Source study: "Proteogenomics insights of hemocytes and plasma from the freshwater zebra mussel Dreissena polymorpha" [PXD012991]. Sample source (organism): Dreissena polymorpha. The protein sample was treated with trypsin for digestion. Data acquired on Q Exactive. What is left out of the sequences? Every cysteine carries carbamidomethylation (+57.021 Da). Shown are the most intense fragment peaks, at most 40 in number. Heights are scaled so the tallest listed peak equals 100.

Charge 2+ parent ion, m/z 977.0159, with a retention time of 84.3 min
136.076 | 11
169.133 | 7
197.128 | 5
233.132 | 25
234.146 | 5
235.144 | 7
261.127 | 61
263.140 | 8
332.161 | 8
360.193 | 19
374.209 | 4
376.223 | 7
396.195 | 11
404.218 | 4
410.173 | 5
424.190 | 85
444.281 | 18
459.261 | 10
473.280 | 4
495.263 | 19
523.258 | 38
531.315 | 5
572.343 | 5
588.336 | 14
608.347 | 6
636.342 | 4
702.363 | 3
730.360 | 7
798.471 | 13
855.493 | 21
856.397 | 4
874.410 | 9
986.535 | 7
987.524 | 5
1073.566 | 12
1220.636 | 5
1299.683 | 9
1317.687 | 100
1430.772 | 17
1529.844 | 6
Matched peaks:
- y(2), 234.15
- y(4), 444.28
- y(5), 531.32
- y(6), 588.34
- y(8), 798.47
- y(9), 855.49
- y(10), 986.54
- y(11), 1073.57
- y(12), 1220.64
- y(13), 1317.69
- y(14), 1430.77
- y(15), 1529.84
- b(2), 261.13
- b(3), 424.19
- b(4), 523.26
- b(5), 636.34
- y(13)-H2O, 1299.68
- b(2)-CH4SO, 197.13
- b(3)-CH4SO, 360.19
- b(4)-CH4SO, 459.26
- b(5)-CH4SO, 572.34
- a(2), 233.13
- a(3), 396.20
- a(4), 495.26
- a(5), 608.35
- YV-CO internal, 235.14
- YV internal, 263.14
- PFS internal, 332.16
- LYV internal, 376.22
- imm Y, 136.08
Call: M(ox)LYVIPFSMGPIGSPLSK
Conf.: 99%
Alternative assignments: none
Modified residues: oxidation on M1; Precursor error: +1.1 ppm; Matched intensity: 92%; Bonds covered: 13 of 17; From protein: phosphoenolpyruvate carboxykinase (GTP) (DPMN_174514, A0A9D4E6I1); Protein positions: 156-173; Measured neutral mass: 1952.017 Da; Residues whose order the peaks leave open: M1-L2, P11-I12, P15-L16, S17-K18